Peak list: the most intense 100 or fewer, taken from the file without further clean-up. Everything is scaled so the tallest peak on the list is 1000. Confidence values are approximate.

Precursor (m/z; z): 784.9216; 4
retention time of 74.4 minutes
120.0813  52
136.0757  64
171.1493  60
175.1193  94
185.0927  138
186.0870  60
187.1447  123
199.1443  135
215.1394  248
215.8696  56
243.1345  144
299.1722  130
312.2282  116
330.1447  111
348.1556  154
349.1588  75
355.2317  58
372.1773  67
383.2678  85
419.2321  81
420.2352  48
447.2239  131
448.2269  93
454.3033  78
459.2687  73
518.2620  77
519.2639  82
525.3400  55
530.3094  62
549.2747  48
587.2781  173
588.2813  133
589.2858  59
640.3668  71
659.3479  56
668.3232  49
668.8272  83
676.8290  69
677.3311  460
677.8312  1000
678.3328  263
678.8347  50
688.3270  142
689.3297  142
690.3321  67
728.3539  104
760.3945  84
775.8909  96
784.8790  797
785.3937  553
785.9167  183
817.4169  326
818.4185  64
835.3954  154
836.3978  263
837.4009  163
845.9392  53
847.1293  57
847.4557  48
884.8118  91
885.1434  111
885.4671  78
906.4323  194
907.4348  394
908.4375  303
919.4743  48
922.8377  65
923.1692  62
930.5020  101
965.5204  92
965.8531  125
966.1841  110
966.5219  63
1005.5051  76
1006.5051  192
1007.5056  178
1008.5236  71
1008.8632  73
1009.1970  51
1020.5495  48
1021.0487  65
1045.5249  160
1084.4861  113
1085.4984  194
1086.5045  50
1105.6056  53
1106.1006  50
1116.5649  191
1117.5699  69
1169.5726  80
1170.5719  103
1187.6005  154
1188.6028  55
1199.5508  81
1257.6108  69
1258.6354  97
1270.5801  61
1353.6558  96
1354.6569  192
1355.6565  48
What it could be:
* IEELNTQVAVHSEQIQISKTEVTDLRR 0.90
Formula: C133H226N40O47
Matched intensity: 12%
Protein match: Keratin, type I cytoskeletal 19 (Krt19, P19001)
Location: 278-304
Organism: Mus musculus
Observed mass: 3135.657 Da
Assigned peaks:
y(1)	175.1193
a(2)	215.1394
b(2)	243.1345
b(3)	372.1773
y(23)³⁺	884.8118
y(23)³⁺ iso1	885.1434
y(25)³⁺	965.5204
y(25)³⁺ iso1	965.8531
y(25)³⁺ iso2	966.1841
y(25)³⁺ iso3	966.5219
y(26)³⁺	1008.5236
y(26)³⁺ iso1	1008.8632
y(26)³⁺ iso2	1009.1970
y(17)²⁺	1020.5495
y(17)²⁺ iso1	1021.0487
y(19)²⁺	1105.6056
y(19)²⁺ iso1	1106.1006
Further peaks fit a co-eluting peptide: VVLAAADLGTEAGVQR (2+), giving b(2) 199.1443, b(3) 312.2282, b(4) 383.2678, b(5) 454.3033, y(4) 459.2687, b(6) 525.3400, y(5) 530.3094, b(7) 640.3668, y(6) 659.3479, y(7) 760.3945, y(8) 817.4169, y(9) 930.5020, y(10) 1045.5249, y(11) 1116.5649, y(12) 1187.6005

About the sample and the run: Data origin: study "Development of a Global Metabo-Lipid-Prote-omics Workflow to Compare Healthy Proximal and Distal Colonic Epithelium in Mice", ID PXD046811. Biological source: Mus musculus. Experimental condition: genotype: wild type; health: healthy. Enzyme: trypsin. Tandem mass spectra were obtained on Q Exactive HF-X by means of HCD fragmentation.